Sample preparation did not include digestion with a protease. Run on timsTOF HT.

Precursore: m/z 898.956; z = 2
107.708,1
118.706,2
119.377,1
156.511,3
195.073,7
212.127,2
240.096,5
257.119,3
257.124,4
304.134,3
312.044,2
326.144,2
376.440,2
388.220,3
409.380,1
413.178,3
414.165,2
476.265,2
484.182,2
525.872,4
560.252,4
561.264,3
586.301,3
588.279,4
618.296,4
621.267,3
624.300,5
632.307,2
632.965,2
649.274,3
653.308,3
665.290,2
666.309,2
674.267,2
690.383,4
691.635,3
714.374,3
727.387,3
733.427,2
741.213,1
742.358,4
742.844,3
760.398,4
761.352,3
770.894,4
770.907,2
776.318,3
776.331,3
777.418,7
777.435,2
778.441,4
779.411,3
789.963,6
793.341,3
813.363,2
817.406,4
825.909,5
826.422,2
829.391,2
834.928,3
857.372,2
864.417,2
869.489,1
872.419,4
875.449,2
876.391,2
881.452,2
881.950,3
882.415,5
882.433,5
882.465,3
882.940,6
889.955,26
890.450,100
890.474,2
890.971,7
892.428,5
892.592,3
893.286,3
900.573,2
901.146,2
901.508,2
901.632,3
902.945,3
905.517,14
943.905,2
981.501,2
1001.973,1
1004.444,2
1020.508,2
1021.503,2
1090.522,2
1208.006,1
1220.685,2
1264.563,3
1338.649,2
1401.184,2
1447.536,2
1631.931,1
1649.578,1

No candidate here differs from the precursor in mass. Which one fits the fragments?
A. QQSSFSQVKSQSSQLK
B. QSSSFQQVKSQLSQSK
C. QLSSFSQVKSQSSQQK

A, i.e. QQSSFSQVKSQSSQLK.

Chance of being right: 99%
Annotation:
| m/z | ion |
|---|---|
| 240.096 | b2-NH3 |
| 257.124 | b2 |
| 326.144 | b3-H2O |
| 413.178 | b4-H2O |
| 414.165 | b4-NH3 |
| 560.252 | b5-H2O |
| 618.296 | b11++ |
| 653.308 | b12-NH3++ |
| 665.290 | b6 |
| 690.383 | y6 |
| 727.387 | y13++ |
| 760.398 | y7-NH3 |
| 770.907 | y14++ |
| 776.318 | b7-NH3 |
| 777.418 | y7 |
| 793.341 | b7 |
| 817.406 | b15-NH3++ |
| 825.909 | b15++ |
| 826.422 | y15-NH3++ |
| 834.928 | y15++ |
| 864.417 | a8 |
| 889.955 | parent-H2O++ |
| 890.450 | parent-NH3++ |
| 892.428 | b8 |
| 905.517 | y8 |
| 1020.508 | b9 |
| 1021.503 | b9 isotope |
| 1090.522 | b10-NH3 |